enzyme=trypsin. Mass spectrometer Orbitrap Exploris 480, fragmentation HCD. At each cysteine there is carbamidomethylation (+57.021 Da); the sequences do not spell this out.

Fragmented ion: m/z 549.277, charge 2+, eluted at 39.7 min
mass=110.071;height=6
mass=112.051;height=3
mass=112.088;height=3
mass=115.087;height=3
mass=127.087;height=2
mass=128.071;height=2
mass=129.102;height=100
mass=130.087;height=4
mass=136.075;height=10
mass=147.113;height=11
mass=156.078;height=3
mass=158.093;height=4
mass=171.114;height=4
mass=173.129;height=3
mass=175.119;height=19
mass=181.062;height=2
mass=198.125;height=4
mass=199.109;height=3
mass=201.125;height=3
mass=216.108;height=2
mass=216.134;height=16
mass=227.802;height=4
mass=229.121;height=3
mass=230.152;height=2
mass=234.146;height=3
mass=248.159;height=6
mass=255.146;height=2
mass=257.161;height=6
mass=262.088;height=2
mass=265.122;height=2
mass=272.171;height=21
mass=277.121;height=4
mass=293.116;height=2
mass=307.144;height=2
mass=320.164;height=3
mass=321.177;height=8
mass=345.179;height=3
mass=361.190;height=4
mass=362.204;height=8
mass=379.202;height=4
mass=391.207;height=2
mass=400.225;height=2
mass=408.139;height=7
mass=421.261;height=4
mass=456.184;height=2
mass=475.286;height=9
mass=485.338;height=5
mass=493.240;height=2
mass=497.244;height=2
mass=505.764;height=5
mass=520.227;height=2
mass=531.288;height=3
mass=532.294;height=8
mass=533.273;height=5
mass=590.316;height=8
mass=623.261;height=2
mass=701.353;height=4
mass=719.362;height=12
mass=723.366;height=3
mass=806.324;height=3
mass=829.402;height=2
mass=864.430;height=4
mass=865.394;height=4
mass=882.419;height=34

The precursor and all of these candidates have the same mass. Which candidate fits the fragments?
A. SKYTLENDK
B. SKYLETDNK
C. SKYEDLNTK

C, which is SKYEDLNTK.

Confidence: 99%
Assigned peaks: y1+ +K 147.113; y2+ +T 248.159; y3+ +N 362.204; y4+ +L 475.286; y5+ +D 590.316; y6+ +E 719.362; y7+ +Y 882.419; y8++ +K 505.764; b2+ +SK 216.134; b3+ +Y 379.202; b5+ +ED 623.261; y1-H2O+ 129.102; y1-NH3+ 130.087; y2-H2O+ 230.152; y3-NH3+ 345.179; y6-H2O+ 701.353; y7-NH3+ 865.394; y8-NH3++ 497.244; b2-H2O+ 198.125; b2-NH3+ 199.109; b3-H2O+ 361.190; internal-YED 408.139; imm. Y 136.075